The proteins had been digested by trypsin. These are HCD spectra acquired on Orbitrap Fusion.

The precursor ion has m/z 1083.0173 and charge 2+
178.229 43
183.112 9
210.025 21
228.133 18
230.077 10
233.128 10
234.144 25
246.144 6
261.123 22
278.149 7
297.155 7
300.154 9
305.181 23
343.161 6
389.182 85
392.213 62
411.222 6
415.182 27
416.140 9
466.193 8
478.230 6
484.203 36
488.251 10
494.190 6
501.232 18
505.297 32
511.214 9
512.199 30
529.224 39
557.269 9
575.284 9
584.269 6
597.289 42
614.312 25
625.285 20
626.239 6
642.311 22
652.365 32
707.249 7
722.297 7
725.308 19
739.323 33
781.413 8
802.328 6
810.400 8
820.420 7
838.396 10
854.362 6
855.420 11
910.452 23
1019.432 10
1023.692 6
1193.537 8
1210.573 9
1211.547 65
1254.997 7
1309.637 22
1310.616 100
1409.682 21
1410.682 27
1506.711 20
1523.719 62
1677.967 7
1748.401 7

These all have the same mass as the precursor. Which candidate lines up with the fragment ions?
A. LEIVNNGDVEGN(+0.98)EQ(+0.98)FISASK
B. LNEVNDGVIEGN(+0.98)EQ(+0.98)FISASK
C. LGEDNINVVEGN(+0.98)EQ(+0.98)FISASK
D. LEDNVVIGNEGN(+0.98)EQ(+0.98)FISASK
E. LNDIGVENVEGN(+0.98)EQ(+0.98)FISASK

Result: C, LGEDNINVVEGN(+0.98)EQ(+0.98)FISASK. Matched ions (b and y): 10 for A, 9 for B, 16 for C, 8 for D and 12 for E.

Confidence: 95%
Marked peaks: y2 (234.144); y3 (305.181); y4 (392.213); y5 (505.297); y6 (652.365); y7 (781.413); y8 (910.452); y11 (1211.547); y12 (1310.616); y13 (1409.682); y14 (1523.719); b3 (300.154); b4 (415.182); b5 (529.224); b6 (642.311); b8 (855.420); y11-H2O (1193.537); y15-NH3 2+ (810.400); b5-H2O (511.214); b5-NH3 (512.199); b6-NH3 (625.285); b7-NH3 (739.323); b8-NH3 (838.396); a5 (501.232); a6 (614.312); int(NI) (228.133); int(DN) (230.077); int(DNI) (343.161); int(GEDN) (416.140); y13 isotope (1410.682)